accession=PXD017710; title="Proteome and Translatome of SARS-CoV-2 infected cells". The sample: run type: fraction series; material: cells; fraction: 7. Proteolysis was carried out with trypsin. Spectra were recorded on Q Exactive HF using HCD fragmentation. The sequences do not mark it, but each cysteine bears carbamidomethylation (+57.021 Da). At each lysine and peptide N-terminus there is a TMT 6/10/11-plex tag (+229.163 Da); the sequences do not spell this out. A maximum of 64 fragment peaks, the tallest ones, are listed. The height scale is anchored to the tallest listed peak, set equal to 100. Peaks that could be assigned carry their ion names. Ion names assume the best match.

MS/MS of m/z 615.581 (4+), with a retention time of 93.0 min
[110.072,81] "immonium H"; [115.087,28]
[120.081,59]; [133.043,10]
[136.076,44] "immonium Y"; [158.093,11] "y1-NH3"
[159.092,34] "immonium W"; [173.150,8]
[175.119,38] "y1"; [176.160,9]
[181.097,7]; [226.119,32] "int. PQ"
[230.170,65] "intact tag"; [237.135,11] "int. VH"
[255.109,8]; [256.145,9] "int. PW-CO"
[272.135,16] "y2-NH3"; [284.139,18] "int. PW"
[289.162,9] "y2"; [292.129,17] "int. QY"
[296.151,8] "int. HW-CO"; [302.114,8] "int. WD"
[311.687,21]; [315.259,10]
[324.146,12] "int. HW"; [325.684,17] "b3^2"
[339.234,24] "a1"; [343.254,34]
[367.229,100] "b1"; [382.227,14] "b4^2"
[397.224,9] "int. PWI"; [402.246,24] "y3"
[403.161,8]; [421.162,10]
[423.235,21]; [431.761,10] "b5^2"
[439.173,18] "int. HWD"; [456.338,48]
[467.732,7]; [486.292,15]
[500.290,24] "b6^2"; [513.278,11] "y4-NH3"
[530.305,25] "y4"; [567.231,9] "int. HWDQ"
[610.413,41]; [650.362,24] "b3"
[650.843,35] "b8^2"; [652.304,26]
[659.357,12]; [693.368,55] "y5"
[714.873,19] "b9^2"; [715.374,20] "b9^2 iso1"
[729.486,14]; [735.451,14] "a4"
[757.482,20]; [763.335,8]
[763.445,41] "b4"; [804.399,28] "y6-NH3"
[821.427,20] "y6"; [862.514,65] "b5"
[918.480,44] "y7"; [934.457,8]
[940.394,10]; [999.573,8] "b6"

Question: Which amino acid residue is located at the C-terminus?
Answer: Residue: arginine (R).

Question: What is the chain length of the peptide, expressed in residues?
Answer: 17 amino acid residues.

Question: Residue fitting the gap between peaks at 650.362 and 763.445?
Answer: Subtraction gives 113.083, which matches the residue mass of leucine or isoleucine (L/I) (113.084).

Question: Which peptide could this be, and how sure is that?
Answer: HPWIVHWDQLPQYQLNR
How sure: 99%
Likely co-fragmented peptide: IIPGFM[Oxidation]CQGGDFTR, charge 3, m/z 615.31; its peaks: 423.24 -> y3 | 456.34 -> b2 | 610.41 -> b4 | 652.30 -> y6 | 757.48 -> b5 | 940.39 -> y8